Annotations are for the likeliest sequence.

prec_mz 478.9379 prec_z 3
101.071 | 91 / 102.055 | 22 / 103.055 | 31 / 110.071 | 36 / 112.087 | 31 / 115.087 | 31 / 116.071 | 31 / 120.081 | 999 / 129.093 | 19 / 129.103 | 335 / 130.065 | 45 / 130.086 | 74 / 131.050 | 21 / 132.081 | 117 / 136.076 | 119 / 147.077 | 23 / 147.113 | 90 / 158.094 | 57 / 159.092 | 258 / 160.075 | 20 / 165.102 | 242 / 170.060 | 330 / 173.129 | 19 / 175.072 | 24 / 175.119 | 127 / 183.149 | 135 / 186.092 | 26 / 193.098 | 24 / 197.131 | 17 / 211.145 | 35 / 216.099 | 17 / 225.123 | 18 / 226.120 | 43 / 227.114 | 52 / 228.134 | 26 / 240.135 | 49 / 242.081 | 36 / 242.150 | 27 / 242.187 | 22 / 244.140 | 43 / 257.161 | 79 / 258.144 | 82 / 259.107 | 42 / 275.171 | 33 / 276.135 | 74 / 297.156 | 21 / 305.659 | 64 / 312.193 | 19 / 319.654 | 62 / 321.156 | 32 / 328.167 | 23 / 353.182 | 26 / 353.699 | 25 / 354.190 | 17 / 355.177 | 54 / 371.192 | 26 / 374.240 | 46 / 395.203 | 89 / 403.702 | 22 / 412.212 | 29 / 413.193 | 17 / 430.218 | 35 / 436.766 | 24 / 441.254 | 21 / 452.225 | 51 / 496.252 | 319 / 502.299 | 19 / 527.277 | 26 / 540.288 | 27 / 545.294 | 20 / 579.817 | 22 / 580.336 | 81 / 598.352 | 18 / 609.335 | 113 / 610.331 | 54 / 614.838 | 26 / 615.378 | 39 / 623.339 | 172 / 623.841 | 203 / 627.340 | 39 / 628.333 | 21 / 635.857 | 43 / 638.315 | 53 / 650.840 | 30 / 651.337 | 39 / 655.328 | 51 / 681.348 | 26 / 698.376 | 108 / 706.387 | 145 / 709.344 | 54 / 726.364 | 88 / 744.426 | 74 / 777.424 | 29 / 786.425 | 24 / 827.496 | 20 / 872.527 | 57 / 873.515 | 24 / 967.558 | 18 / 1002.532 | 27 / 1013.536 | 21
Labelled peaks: {"147.113": "y1 +K", "275.171": "y2 +Q", "374.240": "y3 +V", "502.299": "y4 +Q", "615.378": "y5 +L", "744.426": "y6 +E", "872.527": "y7 +K", "436.766": "y7++", "580.336": "y10++ +SSL", "276.135": "b2 +FQ", "129.103": "y1-H2O", "130.086": "y1-NH3", "257.161": "y2-H2O", "258.144": "y2-NH3", "598.352": "y5-NH3", "635.857": "y11-NH3++", "259.107": "b2-NH3", "353.182": "internal-ELQ-H2O", "371.192": "internal-ELQ", "101.071": "imm(Q)", "102.055": "imm(E)", "120.081": "imm(F)"}
Assignment: FQSSLKELQVQK (0.99)
Chemical formula: C64H107N17O20
Precursor mass error: +2.8 ppm
Neutral mass: 1433.792 Da
Residues the ladder does not order: F1-Q2, S3-L5

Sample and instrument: In terms of species, the sample is from Sus scrofa domesticus. Conditions of this sample: material: decellularized heart extracellular matrix hydrogel. The proteins underwent trypsin digestion. Instrument: Q Exactive HF, HCD.